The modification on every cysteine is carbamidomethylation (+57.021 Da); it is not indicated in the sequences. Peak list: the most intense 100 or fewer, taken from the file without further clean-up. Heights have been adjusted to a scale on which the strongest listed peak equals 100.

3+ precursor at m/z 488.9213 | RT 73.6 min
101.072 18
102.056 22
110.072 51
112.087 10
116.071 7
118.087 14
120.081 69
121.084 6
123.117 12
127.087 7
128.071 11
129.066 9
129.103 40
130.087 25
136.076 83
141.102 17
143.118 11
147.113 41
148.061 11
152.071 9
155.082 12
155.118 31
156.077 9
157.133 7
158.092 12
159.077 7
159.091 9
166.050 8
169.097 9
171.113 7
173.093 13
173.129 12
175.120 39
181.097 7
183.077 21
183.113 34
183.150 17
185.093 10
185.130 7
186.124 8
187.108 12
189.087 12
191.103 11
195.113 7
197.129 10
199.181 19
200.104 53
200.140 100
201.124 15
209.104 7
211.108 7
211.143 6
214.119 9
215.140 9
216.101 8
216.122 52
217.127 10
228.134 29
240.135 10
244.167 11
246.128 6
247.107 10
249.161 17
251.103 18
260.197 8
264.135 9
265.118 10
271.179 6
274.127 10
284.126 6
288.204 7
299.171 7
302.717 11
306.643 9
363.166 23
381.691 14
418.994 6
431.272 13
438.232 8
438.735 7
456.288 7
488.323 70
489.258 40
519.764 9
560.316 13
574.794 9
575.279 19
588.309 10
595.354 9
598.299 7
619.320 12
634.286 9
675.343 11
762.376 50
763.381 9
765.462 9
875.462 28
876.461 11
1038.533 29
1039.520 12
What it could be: {"NLAQYLSDEQRK": 0.99}
Mods: none | Molecular formula: C62H101N19O22 | Monoisotopic mass: 1463.7369 Da | Precursor mass error: +3.6 ppm | Protein match: Rootletin-like coiled-coil domain-containing protein (lfi-1, A0A5E4LWV7) | Position in protein: 388-399 | Measured neutral mass: 1463.742 Da
Fragment ions: 101.072 immonium Q, 102.056 immonium E, 112.087 immonium R-NH3, 129.103 y1-H2O, 130.087 y1-NH3, 136.076 immonium Y, 147.113 y1, 200.140 a2, 211.108 b2-NH3, 228.134 b2, 271.179 a3, 299.171 b3, 363.166 internal AQY, 381.691 y6++, 431.272 y3, 438.232 y7++, 438.735 y7++ iso1, 519.764 y8++, 560.316 y4, 574.794 y9-H2O++, 575.279 y9-NH3++, 619.320 y10++, 675.343 y5, 762.376 y6, 763.381 y6 iso1, 875.462 y7, 876.461 y7 iso1, 1038.533 y8

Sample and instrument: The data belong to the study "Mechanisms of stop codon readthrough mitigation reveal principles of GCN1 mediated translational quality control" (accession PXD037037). Species listed for the study: Caenorhabditis elegans and Homo sapiens. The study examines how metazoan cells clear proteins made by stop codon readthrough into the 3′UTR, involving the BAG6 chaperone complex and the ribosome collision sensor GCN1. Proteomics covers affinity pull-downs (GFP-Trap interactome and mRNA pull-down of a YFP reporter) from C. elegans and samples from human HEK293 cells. The peptides result from digestion with trypsin. Mass spectrometer: Q Exactive HF. Fragmentation method: HCD.